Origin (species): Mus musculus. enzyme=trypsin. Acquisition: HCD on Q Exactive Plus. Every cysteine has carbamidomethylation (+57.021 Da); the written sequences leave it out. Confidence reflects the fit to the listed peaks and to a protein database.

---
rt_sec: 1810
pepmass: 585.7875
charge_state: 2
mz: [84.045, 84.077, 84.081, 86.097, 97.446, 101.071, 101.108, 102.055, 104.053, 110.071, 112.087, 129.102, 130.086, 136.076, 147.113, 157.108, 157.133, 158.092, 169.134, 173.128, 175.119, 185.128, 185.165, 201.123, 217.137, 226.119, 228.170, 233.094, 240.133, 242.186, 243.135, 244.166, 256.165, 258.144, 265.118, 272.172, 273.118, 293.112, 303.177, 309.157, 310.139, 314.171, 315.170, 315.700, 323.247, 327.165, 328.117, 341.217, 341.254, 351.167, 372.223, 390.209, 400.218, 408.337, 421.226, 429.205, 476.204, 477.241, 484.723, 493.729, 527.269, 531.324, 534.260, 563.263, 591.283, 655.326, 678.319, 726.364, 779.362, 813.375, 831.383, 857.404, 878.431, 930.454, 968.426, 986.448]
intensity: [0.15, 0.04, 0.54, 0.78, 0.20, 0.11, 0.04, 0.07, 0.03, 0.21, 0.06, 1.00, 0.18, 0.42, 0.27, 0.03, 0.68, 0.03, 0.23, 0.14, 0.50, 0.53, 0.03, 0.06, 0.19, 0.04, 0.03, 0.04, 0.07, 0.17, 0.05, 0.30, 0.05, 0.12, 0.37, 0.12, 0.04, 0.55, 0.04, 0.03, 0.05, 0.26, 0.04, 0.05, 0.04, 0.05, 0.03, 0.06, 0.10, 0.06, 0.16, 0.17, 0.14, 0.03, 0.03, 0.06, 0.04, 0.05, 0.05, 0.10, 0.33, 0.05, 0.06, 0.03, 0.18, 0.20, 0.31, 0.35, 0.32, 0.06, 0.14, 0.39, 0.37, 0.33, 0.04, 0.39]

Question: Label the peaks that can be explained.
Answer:
m/z 86.097: imm L/I
m/z 157.133: a2
m/z 185.128: b2
m/z 175.119: y1
m/z 986.448: y8
m/z 857.404: y7
m/z 726.364: y6
m/z 527.269: y4
m/z 314.171: b3
m/z 110.071: imm H
m/z 655.326: y5
m/z 390.209: y3
m/z 84.045: imm E-H2O
m/z 101.071: imm Q
m/z 493.729: y8^2
m/z 102.055: imm E
m/z 112.087: imm R-NH3
m/z 429.205: y7^2
m/z 484.723: y8-H2O^2
m/z 303.177: y2
m/z 104.053: imm M
m/z 158.092: y1-NH3
m/z 157.108: y1-H2O

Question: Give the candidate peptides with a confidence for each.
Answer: ALEMAQHSQR (confidence 99%)

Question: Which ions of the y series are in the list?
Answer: y1, y2, y3, y4, y5, y6, y7 and y8.

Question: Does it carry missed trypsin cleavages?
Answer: Zero.

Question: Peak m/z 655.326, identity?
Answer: At m/z 655.326: y5, corresponding to the last 5 residues (QHSQR), charge 1+.